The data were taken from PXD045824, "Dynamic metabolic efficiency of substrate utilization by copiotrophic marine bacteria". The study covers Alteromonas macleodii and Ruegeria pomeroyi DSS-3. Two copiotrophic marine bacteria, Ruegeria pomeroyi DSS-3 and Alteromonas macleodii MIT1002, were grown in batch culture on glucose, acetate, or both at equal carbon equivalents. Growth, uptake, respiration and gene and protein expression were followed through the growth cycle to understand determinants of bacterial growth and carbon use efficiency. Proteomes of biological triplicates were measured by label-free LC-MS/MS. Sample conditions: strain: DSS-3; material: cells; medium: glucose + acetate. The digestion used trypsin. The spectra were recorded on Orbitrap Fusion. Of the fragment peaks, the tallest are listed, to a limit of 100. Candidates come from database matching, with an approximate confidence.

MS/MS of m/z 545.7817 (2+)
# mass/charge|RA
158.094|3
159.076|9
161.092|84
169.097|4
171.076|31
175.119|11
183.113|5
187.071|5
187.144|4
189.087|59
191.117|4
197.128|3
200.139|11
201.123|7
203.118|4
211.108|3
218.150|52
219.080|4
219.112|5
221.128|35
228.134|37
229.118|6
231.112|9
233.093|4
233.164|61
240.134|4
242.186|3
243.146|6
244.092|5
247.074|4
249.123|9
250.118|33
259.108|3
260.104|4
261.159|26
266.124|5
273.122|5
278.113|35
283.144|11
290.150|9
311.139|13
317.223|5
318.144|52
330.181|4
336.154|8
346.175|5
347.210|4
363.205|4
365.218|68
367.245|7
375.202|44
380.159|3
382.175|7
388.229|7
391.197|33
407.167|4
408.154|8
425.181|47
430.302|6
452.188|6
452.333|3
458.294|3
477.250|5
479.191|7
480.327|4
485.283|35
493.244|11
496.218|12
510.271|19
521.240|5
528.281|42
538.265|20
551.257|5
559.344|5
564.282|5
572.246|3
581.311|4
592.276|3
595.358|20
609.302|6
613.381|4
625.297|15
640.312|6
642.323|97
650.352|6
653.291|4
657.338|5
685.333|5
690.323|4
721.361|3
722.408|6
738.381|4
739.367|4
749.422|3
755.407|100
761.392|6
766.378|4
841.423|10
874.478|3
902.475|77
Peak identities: y2 218.150 | y3 365.218 | y4 528.281 | y5 642.323 | y6 755.407 | y7 902.475 | b2 189.087 | b3 336.154 | y2-H2O 200.139 | y2-NH3 201.123 | y3-H2O 347.210 | y4-H2O 510.271 | y5-NH3 625.297 | y6-NH3 738.381 | b2-H2O 171.076 | b3-H2O 318.144 | a2 161.092 | internal FA-CO 191.117 | internal FA 219.112 | internal TF-CO 221.128 | internal LN 228.134 | internal TF-H2O 231.112 | internal FL-CO 233.164 | internal TF 249.123 | internal NY-CO 250.118 | internal FL 261.159 | internal NY 278.113 | internal YF-CO 283.144 | internal YF 311.139 | internal FLN 375.202 | internal YFA 382.175 | internal LNY 391.197 | internal NYF 425.181 | internal NYFA 496.218 | internal FLNY 538.265
Sequences that fit: {"STFLNYFAK": "confident"}
PTMs: none
Precursor error: -0.6 ppm
Explained intensity: 76%
Cleavages seen: 6 of 8
From protein: Alanine--tRNA ligase (alaS, Q5LRU1)
Position in protein: 9-17
Organism: Ruegeria pomeroyi
Order not fixed by the main ion series: S1-T2, A8-K9
Probably mixed in: DAGAHVLGLKDMAGLLKPAAAR [z=4] - y1 175.119 | b2 187.071 | b3 244.092 | y4 388.229 | b5 452.188 | y5 485.283 | b6 551.257 | y6 613.381 | b8 721.361